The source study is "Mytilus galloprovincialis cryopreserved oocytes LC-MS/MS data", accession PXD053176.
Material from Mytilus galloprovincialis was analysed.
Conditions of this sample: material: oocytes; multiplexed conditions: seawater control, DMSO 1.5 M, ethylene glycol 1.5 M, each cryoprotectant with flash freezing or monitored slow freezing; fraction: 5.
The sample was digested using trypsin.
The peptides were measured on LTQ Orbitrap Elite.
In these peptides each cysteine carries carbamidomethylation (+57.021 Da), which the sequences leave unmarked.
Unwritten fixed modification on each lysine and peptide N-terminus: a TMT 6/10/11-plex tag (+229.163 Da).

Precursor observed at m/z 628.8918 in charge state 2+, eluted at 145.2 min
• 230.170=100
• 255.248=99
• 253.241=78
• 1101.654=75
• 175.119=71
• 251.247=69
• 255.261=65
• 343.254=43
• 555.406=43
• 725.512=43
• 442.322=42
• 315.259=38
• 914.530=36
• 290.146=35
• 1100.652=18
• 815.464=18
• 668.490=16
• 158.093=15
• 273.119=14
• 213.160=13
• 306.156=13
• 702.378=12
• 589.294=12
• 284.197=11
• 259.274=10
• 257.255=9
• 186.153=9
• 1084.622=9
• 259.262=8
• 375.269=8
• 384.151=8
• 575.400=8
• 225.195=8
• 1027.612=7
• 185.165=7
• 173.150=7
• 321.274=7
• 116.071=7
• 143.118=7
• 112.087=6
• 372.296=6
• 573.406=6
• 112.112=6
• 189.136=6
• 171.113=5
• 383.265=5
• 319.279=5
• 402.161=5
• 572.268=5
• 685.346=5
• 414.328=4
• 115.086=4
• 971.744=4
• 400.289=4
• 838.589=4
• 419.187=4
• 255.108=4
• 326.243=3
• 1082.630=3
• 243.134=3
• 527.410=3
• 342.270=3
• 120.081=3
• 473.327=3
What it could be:
1. IVLLGLEDR (99%)
Mods: only the fixed ones | Calculated monoisotopic mass: 1255.7703 Da | Cleavages seen: 8 of 8 | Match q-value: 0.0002
Fragment assignments: immonium R-NH3 (112.087) | y1-NH3 (158.093) | y1 (175.119) | intact tag (230.170) | y2-NH3 (273.119) | int(LLG) (284.197) | y2 (290.146) | a1 (315.259) | int(VLL) (326.243) | b1 (343.254) | int(VLLG) (383.265) | y3-NH3 (402.161) | a2 (414.328) | y3 (419.187) | b2 (442.322) | a3 (527.410) | b3 (555.406) | y5-NH3 (572.268) | y5 (589.294) | b4 (668.490) | y6-NH3 (685.346) | y6 (702.378) | b5 (725.512) | y7 (815.464) | b6 (838.589) | y8 (914.530)